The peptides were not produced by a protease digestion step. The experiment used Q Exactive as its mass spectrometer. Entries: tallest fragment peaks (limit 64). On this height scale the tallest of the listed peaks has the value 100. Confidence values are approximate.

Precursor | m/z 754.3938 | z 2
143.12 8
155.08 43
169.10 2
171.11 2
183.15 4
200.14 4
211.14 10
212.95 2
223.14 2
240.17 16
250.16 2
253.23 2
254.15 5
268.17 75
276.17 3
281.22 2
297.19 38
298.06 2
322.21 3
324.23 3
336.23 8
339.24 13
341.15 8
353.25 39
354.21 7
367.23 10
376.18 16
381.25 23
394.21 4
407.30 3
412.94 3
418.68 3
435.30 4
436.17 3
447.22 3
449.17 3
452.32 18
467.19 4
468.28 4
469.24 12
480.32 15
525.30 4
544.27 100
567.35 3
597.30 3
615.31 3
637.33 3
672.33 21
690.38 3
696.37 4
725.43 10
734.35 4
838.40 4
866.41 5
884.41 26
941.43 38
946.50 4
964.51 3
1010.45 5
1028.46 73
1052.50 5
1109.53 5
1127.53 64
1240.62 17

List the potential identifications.
GPLIVSGPDGAPAKGDG [near certain]

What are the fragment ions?
* 155.08 = b2
* 169.10 = internal AP
* 183.15 = internal PL-CO
* 200.14 = internal AK
* 211.14 = internal PL
* 240.17 = a3
* 250.16 = b3-H2O
* 268.17 = b3
* 297.19 = internal PAK
* 324.23 = internal PLI
* 341.15 = internal PDGA
* 353.25 = a4
* 354.21 = internal PAKG
* 376.18 = y4
* 381.25 = b4
* 447.22 = y5
* 452.32 = a5
* 469.24 = internal PAKGD
* 480.32 = b5
* 544.27 = y6
* 567.35 = b6
* 597.30 = y7-H2O
* 615.31 = y7
* 672.33 = y8
* 866.41 = y10-H2O
* 884.41 = y10
* 941.43 = y11
* 946.50 = b11-H2O
* 964.51 = b11
* 1010.45 = y12-H2O
* 1028.46 = y12
* 1109.53 = y13-H2O
* 1127.53 = y13
* 1240.62 = y14

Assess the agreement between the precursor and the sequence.
With a calculated m/z of 754.3912, the error comes to +3.5 ppm.

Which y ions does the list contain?
y4, y5, y6, y7, y8, y10, y11, y12, y13 and y14.

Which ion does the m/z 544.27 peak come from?
The ion y6 accounts for m/z 544.27: the last 6 residues (PAKGDG), charge 1+.